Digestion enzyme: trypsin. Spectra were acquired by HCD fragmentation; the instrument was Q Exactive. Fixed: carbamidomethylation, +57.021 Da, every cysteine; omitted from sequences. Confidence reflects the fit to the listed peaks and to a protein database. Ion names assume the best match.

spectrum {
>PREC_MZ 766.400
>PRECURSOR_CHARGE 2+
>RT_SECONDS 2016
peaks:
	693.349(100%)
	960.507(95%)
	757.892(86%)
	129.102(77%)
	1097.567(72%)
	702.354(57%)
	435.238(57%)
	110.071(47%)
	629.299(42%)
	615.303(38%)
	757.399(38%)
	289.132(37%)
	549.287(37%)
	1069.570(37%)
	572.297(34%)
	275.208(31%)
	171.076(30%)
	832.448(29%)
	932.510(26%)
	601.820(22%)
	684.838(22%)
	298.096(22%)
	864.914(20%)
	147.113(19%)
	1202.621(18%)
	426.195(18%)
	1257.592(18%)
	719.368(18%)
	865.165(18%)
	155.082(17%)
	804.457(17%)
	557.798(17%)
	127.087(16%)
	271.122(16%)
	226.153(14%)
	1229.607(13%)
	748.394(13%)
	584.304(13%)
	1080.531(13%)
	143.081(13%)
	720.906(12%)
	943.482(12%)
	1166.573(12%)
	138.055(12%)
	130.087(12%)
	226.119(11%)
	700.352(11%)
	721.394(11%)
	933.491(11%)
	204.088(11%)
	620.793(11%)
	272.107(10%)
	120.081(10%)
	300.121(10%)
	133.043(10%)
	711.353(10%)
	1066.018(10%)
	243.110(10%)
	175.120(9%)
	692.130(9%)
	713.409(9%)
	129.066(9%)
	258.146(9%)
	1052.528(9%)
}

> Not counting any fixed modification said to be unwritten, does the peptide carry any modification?
None.

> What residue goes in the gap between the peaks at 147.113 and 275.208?
Measured gap 128.095 versus residue mass 128.095: a match to lysine (K).

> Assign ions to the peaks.
147.113: y1 +K, 275.208: y2 +K, 435.238: y3 +C, 572.297: y4 +H, 700.352: y5 +Q, 719.368: b6, 832.448: b7 +I, 960.507: b8 +Q, 1097.567: b9 +H, 549.287: b9(2+), 1257.592: b10 +C, 629.299: b10(2+), 693.349: b11(2+) +K, 129.102: y1-H2O, 130.087: y1-NH3, 943.482: b8-NH3, 1080.531: b9-NH3, 620.793: b10-NH3(2+), 684.838: b11-NH3(2+), 804.457: a7, 932.510: a8, 1069.570: a9, 1229.607: a10, 757.399: parent-H2O(2+), 757.892: parent-NH3(2+), 289.132: int CK, 298.096: int HC, 110.071: Imm-H, 120.081: Imm-F, 133.043: Imm-C(cam)

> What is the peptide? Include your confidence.
RLGMFNIQHCKK 99%

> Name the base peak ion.
The identity of the m/z 693.349 peak is b11(2+): the first 11 residues (RLGMFNIQHCK), charge 2+.